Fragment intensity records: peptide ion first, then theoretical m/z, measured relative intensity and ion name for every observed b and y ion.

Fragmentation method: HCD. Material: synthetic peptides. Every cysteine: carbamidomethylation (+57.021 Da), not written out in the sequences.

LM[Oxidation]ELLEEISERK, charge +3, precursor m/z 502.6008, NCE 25
147.113 2 y1
260.148 3 y4++
261.127 14 b2
303.214 4 y2
316.690 10 y5++
381.211 7 y6++
390.169 8 b3
432.257 3 y3
445.733 4 y7++
502.275 27 y8++
519.289 31 y4
558.817 15 y9++
616.337 6 b5
623.338 100 y10++
632.373 10 y5
696.856 58 y11++
745.380 5 b6
761.415 9 y6
874.423 8 b7
890.458 6 y7
1003.542 3 y8

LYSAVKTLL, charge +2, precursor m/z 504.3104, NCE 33
132.102 92 y1
245.186 26 y2
277.155 87 b2
364.187 19 b3
438.763 11 b8++
474.329 97 y4
534.292 5 b5
573.397 59 y5
644.434 20 y6
731.466 100 y7
763.435 36 b7
876.519 24 b8
894.529 38 y8

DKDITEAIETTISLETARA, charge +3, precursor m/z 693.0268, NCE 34
244.129 5 b2
246.156 5 y2
274.145 4 y5++
317.193 8 y3
330.687 2 y6++
359.156 6 b3
374.203 3 y7++
387.187 5 b7++
418.241 24 y4
430.745 2 y8++
443.729 4 b8++
472.240 8 b4
508.251 5 b9++
547.283 47 y5
573.288 4 b5
609.298 4 b11++
660.367 35 y6
702.330 6 b6
747.400 100 y7
773.368 23 b7
860.484 29 y8
886.452 17 b8
961.531 11 y9
1015.494 9 b9
1062.579 10 y10
1191.622 5 y11
1217.590 4 b11

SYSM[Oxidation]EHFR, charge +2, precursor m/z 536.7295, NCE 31
175.119 16 y1
251.103 36 b2
294.648 1 y4++
322.187 29 y2
338.135 9 b3
368.166 9 y5++
411.682 75 y6++
459.246 35 y3
493.213 24 y7++
588.289 39 y4
735.324 20 y5
751.272 4 b6
822.356 100 y6
985.420 2 y7

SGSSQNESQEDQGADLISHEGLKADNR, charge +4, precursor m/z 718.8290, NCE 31
145.061 9 b2
175.119 5 y1
232.093 10 b3
289.162 44 y2
319.125 3 b4
387.217 3 y7++
404.189 3 y3
447.183 9 b5
451.581 2 y12+++
475.226 8 y4
489.923 4 y13+++
513.602 4 y14+++
520.268 12 y9++
532.609 6 y15+++
561.226 6 b6
563.784 37 y10++
575.296 3 y16+++
603.321 7 y5
613.638 5 y17+++
620.326 35 y11++
656.652 3 y18+++
676.868 28 y12++
690.269 15 b7
699.338 3 y19+++
728.349 12 y20+++
734.381 52 y13++
769.900 22 y14++
771.363 3 y21+++
773.426 11 y7
777.301 4 b8
798.410 100 y15++
809.377 7 y22+++
862.440 17 y16++
902.469 11 y8
905.360 6 b9
919.953 25 y17++
984.474 20 y18++
1034.402 5 b10
1039.528 6 y9
1048.504 3 y19++
1092.020 7 y20++
1126.560 10 y10
1149.429 5 b11
1239.644 3 y11

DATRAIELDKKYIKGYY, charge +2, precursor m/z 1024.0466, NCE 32
182.081 8 y1
345.145 4 y2
444.220 10 b4
530.261 95 y4
621.346 28 b11++
628.341 14 b6
643.345 22 y5
645.858 4 y10++
702.878 57 b12++
757.384 29 b7
759.420 70 b13++
806.408 16 y6
823.467 63 b14++
851.978 38 b15++
870.468 20 b8
933.510 74 b16++
934.503 43 y7
966.533 20 y16++
985.495 100 b9
1062.598 21 y8
1113.590 27 b10
1241.685 31 b11
1404.748 17 b12
1517.832 17 b13

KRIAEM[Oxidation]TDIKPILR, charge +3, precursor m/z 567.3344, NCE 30
175.119 15 y1
249.674 6 y4++
285.203 1 b2
288.203 3 y2
313.721 8 y5++
370.263 15 y6++
373.205 3 b6++
401.287 2 y3
423.729 2 b7++
427.777 2 y7++
478.300 3 y8++
481.242 22 b8++
498.340 100 y4
537.784 5 b9++
551.818 4 y9++
598.367 5 b5
601.832 7 b10++
626.435 19 y5
708.400 2 y12++
739.519 9 y6
745.403 3 b6
763.442 3 b13++
854.546 4 y7
955.594 2 y8
961.477 18 b8
1074.561 7 b9

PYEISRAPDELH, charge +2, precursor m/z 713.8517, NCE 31
156.077 100 y1
261.123 6 b2
269.161 11 y2
390.166 13 b3
398.203 3 y3
503.250 3 b4
579.775 6 b10++
610.283 3 y5
636.317 4 b11++
665.325 8 y11++
681.320 3 y6
746.383 4 b6
817.420 4 b7
924.453 8 y8
1029.500 11 b9
1037.537 6 y9
1158.543 20 b10
1166.580 8 y10
1271.627 28 b11
1329.643 4 y11

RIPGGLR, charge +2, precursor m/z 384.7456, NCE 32
175.119 87 y1
250.153 16 y5++
270.192 17 b2
288.203 3 y2
345.224 2 y3
402.246 9 y4
424.267 6 b4
481.288 51 b5
499.299 100 y5
594.372 20 b6
612.383 31 y6

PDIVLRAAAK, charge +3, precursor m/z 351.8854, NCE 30
147.113 44 y1
213.087 56 b2
218.150 14 y2
289.187 3 y3
315.208 9 y6++
326.171 16 b3
347.716 8 b6++
360.224 7 y4
364.742 45 y7++
383.235 17 b7++
418.753 10 b8++
421.285 30 y8++
425.239 4 b4
478.798 59 y9++
516.325 16 y5
629.409 69 y6
728.478 100 y7
836.499 6 b8

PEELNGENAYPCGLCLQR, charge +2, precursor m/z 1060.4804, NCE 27
175.119 5 y1
227.103 9 b2
303.178 3 y2
356.145 18 b3
416.262 3 y3
469.229 10 b4
576.292 9 y4
583.272 7 b5
640.294 1 b6
689.376 1 y5
746.398 5 y6
769.336 6 b7
883.379 4 b8
906.428 3 y7
954.416 9 b9
1003.481 100 y8
1117.480 10 b10
1166.545 22 y9
1237.582 11 y10
1351.625 12 y11
1480.667 3 y12
1537.689 10 y13
1651.732 8 y14
1764.816 2 y15